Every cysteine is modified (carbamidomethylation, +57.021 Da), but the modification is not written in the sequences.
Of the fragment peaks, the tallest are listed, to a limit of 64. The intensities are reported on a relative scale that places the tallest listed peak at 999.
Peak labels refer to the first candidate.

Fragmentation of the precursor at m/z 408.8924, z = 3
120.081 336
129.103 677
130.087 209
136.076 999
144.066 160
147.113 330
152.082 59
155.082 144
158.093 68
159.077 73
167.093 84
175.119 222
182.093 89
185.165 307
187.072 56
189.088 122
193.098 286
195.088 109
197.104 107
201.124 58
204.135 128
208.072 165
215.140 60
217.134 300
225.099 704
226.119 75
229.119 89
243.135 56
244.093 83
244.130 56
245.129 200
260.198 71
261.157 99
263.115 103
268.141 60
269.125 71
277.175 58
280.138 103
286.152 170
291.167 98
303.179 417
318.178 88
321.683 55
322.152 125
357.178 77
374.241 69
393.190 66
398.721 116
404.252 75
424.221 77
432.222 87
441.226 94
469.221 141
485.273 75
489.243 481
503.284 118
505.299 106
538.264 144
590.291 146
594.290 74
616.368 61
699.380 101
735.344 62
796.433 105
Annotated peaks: 147.113 [y1 +K], 291.167 [y3 +GS], 404.252 [y4 +I], 505.299 [y5 +T], 321.683 [y6++ +H], 699.380 [y7 +G], 796.433 [y8 +P], 398.721 [y8++], 129.103 [y1-H2O], 130.087 [y1-NH3], 185.165 [a2]
ID: VIDTPGHTIGSK - 90%
Modifications: none
Mass error: +3.6 ppm
Intensity explained: 21%
Bond coverage: 7 of 11
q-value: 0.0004
Another precursor seems to contribute: SHPFYTGEQR, charge 3, m/z 407.86; its peaks: 175.119 [y1], 225.099 [b2], 303.179 [y2], 322.152 [b3], 432.222 [y3], 469.221 [b4], 489.243 [y4], 590.291 [y5]

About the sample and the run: The sample comes from Fusobacterium nucleatum subsp. nucleatum ATCC 23726. Recorded for this sample: strain: ATCC 23726; material: cells; genome: NZ_CP028109.1. Enzymatic digestion was performed using trypsin. Peptides were fragmented with HCD and the spectra were recorded on Orbitrap Fusion.